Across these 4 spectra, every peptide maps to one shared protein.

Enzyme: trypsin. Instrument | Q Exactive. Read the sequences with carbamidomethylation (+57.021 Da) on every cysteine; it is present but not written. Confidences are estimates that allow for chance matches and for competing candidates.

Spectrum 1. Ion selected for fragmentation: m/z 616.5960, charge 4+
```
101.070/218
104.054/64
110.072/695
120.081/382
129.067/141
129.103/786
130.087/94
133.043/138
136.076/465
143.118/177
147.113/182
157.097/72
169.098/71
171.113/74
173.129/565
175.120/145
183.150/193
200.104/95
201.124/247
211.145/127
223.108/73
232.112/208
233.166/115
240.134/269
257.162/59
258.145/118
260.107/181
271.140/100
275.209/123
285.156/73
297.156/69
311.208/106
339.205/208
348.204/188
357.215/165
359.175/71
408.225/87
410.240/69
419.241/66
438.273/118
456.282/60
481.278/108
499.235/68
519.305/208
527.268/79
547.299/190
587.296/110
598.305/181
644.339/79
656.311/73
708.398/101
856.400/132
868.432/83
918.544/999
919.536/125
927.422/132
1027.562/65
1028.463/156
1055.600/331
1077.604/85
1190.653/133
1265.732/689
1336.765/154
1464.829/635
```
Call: VGTVVCVGGGIGAAPLHPIAQAYKK
Reliability: 0.99
Not ruled out: n/a
Explained peaks: 147.113 y1+; 275.209 y2+; 438.273 y3+; 708.398 y6+; 918.544 y8+; 1055.600 y9+; 1265.732 y11+; 1336.765 y12+; 1464.829 y14+; 157.097 b2+; 258.145 b3+; 357.215 b4+; 456.282 b5+; 130.087 y1-NH3+; 240.134 b3-H2O+; 339.205 b4-H2O+; 598.305 b6-H2O+; 868.432 b10-H2O+; 129.103 a2+; 129.067 int(GA); 143.118 int(GI-CO); 169.098 int(AP); 171.113 int(GI); 173.129 int(TV-CO); 183.150 int(PL-CO); 200.104 int(AQ); 201.124 int(TV); 211.145 int(PL); 232.112 int(VC-CO); 260.107 int(VC); 271.140 int(AQA); 285.156 int(GGGI); 297.156 int(GAAP); 348.204 int(PLH); 359.175 int(VVC); 410.240 int(PIAQ); 419.241 int(APLH); 481.278 int(PIAQA); 644.339 int(PIAQAY); 101.070 imm(Q); 110.072 imm(H); 133.043 imm(C(cam)); 136.076 imm(Y)

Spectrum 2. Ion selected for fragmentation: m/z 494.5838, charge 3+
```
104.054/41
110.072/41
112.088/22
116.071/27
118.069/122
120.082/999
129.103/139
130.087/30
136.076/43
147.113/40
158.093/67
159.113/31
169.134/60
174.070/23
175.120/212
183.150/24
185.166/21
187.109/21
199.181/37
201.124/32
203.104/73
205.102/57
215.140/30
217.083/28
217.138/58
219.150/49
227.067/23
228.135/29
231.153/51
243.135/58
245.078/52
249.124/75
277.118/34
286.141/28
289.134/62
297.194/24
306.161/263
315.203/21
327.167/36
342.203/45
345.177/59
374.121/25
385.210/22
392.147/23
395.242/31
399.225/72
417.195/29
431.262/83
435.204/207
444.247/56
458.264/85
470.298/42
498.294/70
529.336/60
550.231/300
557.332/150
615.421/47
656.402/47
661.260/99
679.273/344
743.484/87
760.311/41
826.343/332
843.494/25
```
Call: SKELVVFEDEMR
Reliability: 0.99
Not ruled out: n/a
Explained peaks: 175.120 y1+; 306.161 y2+; 435.204 y3+; 550.231 y4+; 679.273 y5+; 826.343 y6+; 345.177 b3+; 458.264 b4+; 557.332 b5+; 656.402 b6+; 158.093 y1-NH3+; 289.134 y2-NH3+; 417.195 y3-H2O+; 661.260 y5-H2O+; 327.167 b3-H2O+; 529.336 a5+; 215.140 int(EL-CO); 217.083 int(ED-CO); 227.067 int(ED-H2O); 243.135 int(EL); 245.078 int(ED); 249.124 int(FE-CO); 277.118 int(FE); 342.203 int(ELV); 374.121 int(EDE); 392.147 int(FED); 470.298 int(KELV); 104.054 imm(M); 112.088 imm(R-NH3); 120.082 imm(F)

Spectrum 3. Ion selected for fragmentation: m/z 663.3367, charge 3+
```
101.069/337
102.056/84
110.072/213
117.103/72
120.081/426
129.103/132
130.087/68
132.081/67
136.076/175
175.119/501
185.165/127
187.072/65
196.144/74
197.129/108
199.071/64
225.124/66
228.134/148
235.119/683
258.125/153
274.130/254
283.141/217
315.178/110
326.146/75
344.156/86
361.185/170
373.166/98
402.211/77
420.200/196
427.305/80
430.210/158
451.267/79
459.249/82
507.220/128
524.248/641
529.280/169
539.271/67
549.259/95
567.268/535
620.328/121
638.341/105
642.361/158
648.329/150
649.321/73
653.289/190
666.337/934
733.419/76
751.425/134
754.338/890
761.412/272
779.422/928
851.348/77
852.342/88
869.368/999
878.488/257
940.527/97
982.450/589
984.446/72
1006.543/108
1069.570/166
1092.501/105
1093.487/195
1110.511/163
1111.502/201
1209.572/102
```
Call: HPGQFVLVQLDTEYGER
Reliability: 0.99
Not ruled out: n/a
Explained peaks: 175.119 y1+; 361.185 y3+; 524.248 y4+; 653.289 y5+; 754.338 y6+; 869.368 y7+; 982.450 y8+; 1110.511 y9+; 1209.572 y10+; 235.119 b2+; 420.200 b4+; 567.268 b5+; 666.337 b6+; 779.422 b7+; 878.488 b8+; 1006.543 b9+; 344.156 y3-NH3+; 507.220 y4-NH3+; 851.348 y7-H2O+; 852.342 y7-NH3+; 1092.501 y9-H2O+; 1093.487 y9-NH3+; 274.130 b3-H2O+; 549.259 b5-H2O+; 648.329 b6-H2O+; 761.412 b7-H2O+; 539.271 a5+; 638.341 a6+; 751.425 a7+; 187.072 int(GE); 228.134 int(VQ); 283.141 int(PGQ); 430.210 int(PGQF); 529.280 int(PGQFV); 642.361 int(PGQFVL); 102.056 imm(E); 110.072 imm(H); 120.081 imm(F); 136.076 imm(Y)

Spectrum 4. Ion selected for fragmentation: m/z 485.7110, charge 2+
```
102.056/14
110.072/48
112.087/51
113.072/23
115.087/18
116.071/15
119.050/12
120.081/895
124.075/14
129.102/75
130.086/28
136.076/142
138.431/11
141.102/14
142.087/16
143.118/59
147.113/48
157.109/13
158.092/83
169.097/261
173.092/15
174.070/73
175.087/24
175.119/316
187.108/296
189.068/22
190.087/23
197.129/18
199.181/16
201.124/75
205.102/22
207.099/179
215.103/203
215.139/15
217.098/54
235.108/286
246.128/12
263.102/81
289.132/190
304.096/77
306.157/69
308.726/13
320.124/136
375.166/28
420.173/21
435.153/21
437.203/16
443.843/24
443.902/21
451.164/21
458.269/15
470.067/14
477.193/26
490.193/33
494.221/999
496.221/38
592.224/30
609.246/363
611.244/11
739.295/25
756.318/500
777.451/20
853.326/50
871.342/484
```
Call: VDFDGMMR
Reliability: 0.99
Not ruled out: n/a
Explained peaks: 175.119 y1+; 306.157 y2+; 437.203 y3+; 494.221 y4+; 609.246 y5+; 756.318 y6+; 871.342 y7+; 215.103 b2+; 477.193 b4+; 157.109 y1-H2O+; 158.092 y1-NH3+; 289.132 y2-NH3+; 420.173 y3-NH3+; 592.224 y5-NH3+; 739.295 y6-NH3+; 853.326 y7-H2O+; 187.108 a2+; 189.068 int(GM); 235.108 int(DF-CO); 263.102 int(DF); 304.096 int(DGM); 320.124 int(FDG); 435.153 int(DFDG); 451.164 int(FDGM); 112.087 imm(R-NH3); 120.081 imm(F)

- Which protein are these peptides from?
  Sulfide dehydrogenase subunit beta (sudB, A0A0B7GTU7, Treponema phagedenis).

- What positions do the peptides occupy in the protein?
  HPGQFVLVQLDTEYGER (29-45), VGTVVCVGGGIGAAPLHPIAQAYKK (99-123), SKELVVFEDEMR (136-147), VDFDGMMR (249-256).

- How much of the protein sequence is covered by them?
  The peptides cover 62 of the 277 residues, i.e. 22%.